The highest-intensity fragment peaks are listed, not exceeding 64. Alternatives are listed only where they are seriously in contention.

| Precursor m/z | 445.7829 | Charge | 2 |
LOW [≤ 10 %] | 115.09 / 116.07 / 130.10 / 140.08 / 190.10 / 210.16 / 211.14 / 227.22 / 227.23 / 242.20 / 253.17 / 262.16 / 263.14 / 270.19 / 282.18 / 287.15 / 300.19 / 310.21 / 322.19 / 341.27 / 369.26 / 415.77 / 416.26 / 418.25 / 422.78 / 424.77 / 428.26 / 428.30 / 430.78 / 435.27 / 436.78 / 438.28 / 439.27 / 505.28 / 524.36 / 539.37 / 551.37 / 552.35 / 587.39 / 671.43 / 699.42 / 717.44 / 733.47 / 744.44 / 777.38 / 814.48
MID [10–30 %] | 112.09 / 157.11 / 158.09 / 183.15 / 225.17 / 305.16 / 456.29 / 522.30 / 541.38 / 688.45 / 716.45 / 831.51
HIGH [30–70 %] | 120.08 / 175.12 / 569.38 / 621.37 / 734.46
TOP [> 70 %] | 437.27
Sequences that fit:
1. RLVSLFR | 99%
Molecular formula: C41H71N13O9
Calculated mass: 889.5498 Da
Intensity explained: 79%
Source protein: Zygote arrest protein 1 (zar1, Q7T3T8)
Species: Danio rerio
Order not fixed by the main ion series: none
Assignments:
437.27 → p-NH3++
175.12 → y_1
734.46 → y_6
120.08 → immonium F
569.38 → b_5
621.37 → y_5
688.45 → a_6
716.45 → b_6
541.38 → a_5
158.09 → y_1-NH3
112.09 → immonium R-NH3
305.16 → y_2-NH3
456.29 → b_4
522.30 → y_4
157.11 → y_1-H2O
552.35 → b_5-NH3
436.78 → p-H2O++
253.17 → b_2-NH3
699.42 → b_6-NH3
369.26 → b_3
435.27 → y_3
439.27 → b_4-NH3
322.19 → y_2
438.28 → b_4-H2O
270.19 → b_2
341.27 → a_3
505.28 → y_4-NH3
551.37 → b_5-H2O
242.20 → a_2
418.25 → y_3-NH3
300.19 → int(LVS)
428.30 → a_4
282.18 → int(LVS-H2O)

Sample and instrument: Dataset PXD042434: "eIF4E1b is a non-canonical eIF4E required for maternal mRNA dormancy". Species sampled: Danio rerio. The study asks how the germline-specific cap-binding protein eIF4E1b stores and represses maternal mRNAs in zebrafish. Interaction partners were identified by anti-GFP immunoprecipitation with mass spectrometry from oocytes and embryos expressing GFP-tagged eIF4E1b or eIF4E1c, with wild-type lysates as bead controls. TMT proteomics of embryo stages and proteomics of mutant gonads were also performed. The digest was prepared with trypsin. The data were collected using HCD fragmentation.